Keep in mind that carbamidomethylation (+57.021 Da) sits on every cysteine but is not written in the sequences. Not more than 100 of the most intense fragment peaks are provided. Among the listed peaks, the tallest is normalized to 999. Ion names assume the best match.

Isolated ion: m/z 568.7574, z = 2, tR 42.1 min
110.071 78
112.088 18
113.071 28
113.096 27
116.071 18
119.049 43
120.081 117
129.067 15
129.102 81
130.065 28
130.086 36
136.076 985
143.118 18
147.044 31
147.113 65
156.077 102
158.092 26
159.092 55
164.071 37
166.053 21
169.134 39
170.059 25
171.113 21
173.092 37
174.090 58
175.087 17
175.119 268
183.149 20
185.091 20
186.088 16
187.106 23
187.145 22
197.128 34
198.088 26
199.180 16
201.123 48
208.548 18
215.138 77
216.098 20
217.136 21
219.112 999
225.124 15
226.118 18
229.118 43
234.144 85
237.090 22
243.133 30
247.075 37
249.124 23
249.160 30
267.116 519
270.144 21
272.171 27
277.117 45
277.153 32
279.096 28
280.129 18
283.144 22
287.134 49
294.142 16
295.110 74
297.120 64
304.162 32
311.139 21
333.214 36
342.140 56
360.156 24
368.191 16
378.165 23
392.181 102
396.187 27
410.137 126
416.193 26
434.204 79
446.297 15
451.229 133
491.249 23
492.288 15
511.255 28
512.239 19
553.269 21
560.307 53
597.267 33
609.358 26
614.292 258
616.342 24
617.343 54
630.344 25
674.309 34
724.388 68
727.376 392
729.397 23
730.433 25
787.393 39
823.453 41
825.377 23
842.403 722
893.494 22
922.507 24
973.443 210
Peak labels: 136.076: Y immonium, 842.403: y6, 267.116: a2, 727.376: y5, 175.119: y1, 614.292: y4, 973.443: y7, 451.229: y3, 410.137: b3, 120.081: F immonium, 392.181: internal DLY, 434.204: y3-NH3, 295.110: b2, 287.134: y2-NH3, 201.123: internal DL-CO, 277.117: internal FE, 229.118: internal DL, 247.075: internal MD, 597.267: y4-NH3, 277.153: internal LY, 304.162: y2, 249.160: internal LY-CO, 158.092: y1-NH3, 360.156: internal MDL, 825.377: y6-NH3, 249.124: internal FE-CO, 283.144: internal YF-CO, 311.139: internal YF, 553.269: internal LYFE, 112.088: R-NH3 immonium
Rank 1: YMDLYFER (prob. 99%)
Formula: C53H73N11O15S
Calculated mass: 1135.5008 Da
Mass error: -0.5 ppm
Cleavages seen: 7 of 7
Residues the ladder does not order: none

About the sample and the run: Proteolytic enzyme: trypsin. Instrument: Q Exactive; fragmentation: HCD.